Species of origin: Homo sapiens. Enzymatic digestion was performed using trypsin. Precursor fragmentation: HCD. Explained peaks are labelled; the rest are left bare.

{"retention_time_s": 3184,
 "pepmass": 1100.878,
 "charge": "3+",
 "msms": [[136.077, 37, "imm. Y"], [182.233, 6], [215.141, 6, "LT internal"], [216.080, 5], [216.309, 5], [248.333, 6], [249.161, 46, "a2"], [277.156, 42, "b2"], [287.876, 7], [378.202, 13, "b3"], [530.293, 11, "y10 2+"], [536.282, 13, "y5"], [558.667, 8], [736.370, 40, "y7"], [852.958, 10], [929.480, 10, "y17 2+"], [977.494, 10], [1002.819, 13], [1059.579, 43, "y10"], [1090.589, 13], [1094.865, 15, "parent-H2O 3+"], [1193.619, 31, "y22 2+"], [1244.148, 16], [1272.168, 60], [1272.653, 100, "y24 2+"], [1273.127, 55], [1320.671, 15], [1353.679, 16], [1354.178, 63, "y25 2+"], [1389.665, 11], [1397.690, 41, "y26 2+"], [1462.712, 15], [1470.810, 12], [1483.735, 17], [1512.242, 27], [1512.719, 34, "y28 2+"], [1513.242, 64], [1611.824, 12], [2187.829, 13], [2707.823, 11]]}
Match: YLTESYGTGQDIDDRIVEAN(deam)PLLEAFGNAK
Reliability: 65%
Runners-up: YLTESYGTGQDIDDRIVEANPLLEAFGNAK isolated at M+1 (confidence 15%); YLTESYGTGQ(deam)DIDDRIVEANPLLEAFGNAK (confidence 10%)
Taxon: Homo sapiens
Neutral mass: 3299.612 Da